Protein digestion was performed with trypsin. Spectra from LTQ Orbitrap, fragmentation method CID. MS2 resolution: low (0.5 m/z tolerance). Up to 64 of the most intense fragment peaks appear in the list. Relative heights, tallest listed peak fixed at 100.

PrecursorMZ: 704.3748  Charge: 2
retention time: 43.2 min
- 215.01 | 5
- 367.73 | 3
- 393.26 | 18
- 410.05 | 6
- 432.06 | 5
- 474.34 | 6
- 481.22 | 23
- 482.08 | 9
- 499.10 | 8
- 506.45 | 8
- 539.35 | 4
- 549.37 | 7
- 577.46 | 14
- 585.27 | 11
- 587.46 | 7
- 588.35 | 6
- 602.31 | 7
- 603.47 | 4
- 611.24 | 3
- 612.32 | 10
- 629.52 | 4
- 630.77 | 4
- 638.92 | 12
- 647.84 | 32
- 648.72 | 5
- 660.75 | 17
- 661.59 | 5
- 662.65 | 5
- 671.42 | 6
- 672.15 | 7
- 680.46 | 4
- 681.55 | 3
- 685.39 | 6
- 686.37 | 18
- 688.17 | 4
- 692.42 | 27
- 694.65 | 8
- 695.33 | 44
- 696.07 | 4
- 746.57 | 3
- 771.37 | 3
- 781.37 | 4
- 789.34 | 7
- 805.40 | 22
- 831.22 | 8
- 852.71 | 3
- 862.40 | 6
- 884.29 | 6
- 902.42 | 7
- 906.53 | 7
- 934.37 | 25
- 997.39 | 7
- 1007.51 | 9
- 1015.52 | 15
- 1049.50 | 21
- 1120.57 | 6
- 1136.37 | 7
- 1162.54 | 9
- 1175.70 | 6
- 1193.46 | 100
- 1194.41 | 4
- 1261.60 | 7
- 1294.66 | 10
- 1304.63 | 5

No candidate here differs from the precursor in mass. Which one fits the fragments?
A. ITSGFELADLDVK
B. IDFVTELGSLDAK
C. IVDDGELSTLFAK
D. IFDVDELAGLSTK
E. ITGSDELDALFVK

Chosen: E (ITGSDELDALFVK).

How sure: 99%
What each peak is:
mz,ion
215.01,b(2)
393.26,y(3)
474.34,b(5)
506.45,y(4)
577.46,y(5)
585.27,b(6)-H2O
638.92,y(12)-H2O 2+
647.84,y(12) 2+
692.42,y(6)
695.33,precursor-H2O 2+
805.40,y(7)
831.22,b(8)
884.29,b(9)-H2O
902.42,b(9)
934.37,y(8)
997.39,b(10)-H2O
1015.52,b(10)
1049.50,y(9)
1162.54,b(11)
1175.70,y(11)-H2O
1193.46,y(11)
1194.41,y(11) isotope
1261.60,b(12)
1294.66,y(12)